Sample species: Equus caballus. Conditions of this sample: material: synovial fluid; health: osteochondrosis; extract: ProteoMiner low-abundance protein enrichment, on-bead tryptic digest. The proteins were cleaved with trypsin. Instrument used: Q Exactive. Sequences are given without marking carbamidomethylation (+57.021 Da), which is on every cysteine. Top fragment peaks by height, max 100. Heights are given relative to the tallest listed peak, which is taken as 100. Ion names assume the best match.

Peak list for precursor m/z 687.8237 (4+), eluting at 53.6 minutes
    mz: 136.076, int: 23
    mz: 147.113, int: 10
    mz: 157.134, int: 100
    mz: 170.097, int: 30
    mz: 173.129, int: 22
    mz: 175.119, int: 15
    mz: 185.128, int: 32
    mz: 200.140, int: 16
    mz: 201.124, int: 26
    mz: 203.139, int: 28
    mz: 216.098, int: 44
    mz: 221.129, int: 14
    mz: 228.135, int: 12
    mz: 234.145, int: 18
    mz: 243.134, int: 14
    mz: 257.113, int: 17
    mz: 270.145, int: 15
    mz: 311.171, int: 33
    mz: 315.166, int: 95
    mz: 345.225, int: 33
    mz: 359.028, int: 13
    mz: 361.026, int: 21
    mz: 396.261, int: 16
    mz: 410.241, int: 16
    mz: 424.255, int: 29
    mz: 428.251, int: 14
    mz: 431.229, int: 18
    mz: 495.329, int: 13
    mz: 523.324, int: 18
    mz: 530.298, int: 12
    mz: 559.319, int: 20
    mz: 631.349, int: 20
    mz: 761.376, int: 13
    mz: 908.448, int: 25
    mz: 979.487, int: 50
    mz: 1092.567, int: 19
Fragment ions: [(175.12, "y1 +R"), (345.23, "y3 +VA"), (559.32, "y5 +VD"), (761.38, "y7 +SD"), (908.45, "y8 +F"), (979.49, "y9 +A"), (1092.57, "y10 +L"), (185.13, "b2 +AL"), (157.13, "a2")]
Match: ALSQIGCHMDMFQHLAFSDVDVAR (prob. 0.90)
Modifications: only the fixed ones | Calculated monoisotopic mass: 2747.2618 Da | Error: +1.4 ppm | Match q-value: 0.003 | Protein's organism: Equus caballus | Peptide ends: one end was not made by the enzyme